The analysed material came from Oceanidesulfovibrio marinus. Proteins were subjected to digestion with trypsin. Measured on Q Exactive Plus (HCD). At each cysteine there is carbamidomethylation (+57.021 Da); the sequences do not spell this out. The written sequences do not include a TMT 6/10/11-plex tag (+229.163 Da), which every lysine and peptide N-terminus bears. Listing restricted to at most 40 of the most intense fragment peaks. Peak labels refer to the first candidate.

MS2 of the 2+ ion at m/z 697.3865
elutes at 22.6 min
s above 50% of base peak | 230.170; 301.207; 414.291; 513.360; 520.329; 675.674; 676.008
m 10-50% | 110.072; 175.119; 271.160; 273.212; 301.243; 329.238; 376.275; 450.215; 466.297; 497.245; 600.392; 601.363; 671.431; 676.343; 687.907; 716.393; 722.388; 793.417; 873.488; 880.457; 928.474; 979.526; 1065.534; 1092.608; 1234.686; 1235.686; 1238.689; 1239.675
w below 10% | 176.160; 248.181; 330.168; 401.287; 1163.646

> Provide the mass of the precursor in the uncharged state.
1392.758 Da, calculated as (m/z − 1.00728) × 2.

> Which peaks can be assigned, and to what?
175.119 is y1 +R; 401.287 is y3 +IL; 601.363 is y5 +AE; 716.393 is y6 +D; 928.474 is y8 +PD; 1065.534 is y9 +H; 329.238 is b1 +V; 466.297 is b2 +H; 497.245 is b7(2+); 301.243 is a1; 110.072 is imm H; 230.170 is intact tag

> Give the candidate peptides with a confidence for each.
VHPDDAEILR
Confidence in the match: secure
Looks chimeric with: ALVSASDGSK, 2+, precursor 696.91. Ions: 376.275 is y1; 414.291 is b2; 513.360 is b3; 520.329 is y3; 600.392 is b4; 671.431 is b5; 722.388 is y5; 873.488 is b7; 880.457 is y7; 979.526 is y8; 1092.608 is y9